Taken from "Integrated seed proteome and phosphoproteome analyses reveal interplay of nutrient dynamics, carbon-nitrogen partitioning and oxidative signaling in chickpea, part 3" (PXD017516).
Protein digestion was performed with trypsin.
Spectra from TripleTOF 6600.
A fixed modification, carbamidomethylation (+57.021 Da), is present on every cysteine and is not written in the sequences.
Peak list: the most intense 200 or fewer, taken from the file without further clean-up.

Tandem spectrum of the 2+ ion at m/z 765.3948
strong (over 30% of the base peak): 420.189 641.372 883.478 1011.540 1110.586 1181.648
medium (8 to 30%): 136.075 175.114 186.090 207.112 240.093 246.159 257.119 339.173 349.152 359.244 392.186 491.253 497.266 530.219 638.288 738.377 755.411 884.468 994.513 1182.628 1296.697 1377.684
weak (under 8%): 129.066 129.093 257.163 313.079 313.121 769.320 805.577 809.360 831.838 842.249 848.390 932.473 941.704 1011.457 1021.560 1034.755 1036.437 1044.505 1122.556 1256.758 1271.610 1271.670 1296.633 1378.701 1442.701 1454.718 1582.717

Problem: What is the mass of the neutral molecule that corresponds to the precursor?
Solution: 1528.775 Da, i.e. (m/z − 1.00728) × 2.

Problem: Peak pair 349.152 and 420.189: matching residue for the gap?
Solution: The two peaks differ by 71.037; this matches alanine (A), residue mass 71.037.

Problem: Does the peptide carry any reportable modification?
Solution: No modifications to list.

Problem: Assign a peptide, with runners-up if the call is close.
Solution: YANAVQQNPGQLAR (99%)

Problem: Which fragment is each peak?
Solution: 246.159 -> y2 | 359.244 -> y3 | 641.372 -> y6 | 755.411 -> y7 | 883.478 -> y8 | 1011.540 -> y9 | 1110.586 -> y10 | 1181.648 -> y11 | 349.152 -> b3 | 420.189 -> b4 | 738.377 -> y7-NH3 | 994.513 -> y9-NH3 | 207.112 -> a2 | 136.075 -> imm Y

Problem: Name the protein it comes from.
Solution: Pectinesterase inhibitor 7 (LOC101503417, A0A1S2YF53), residues 63 to 76.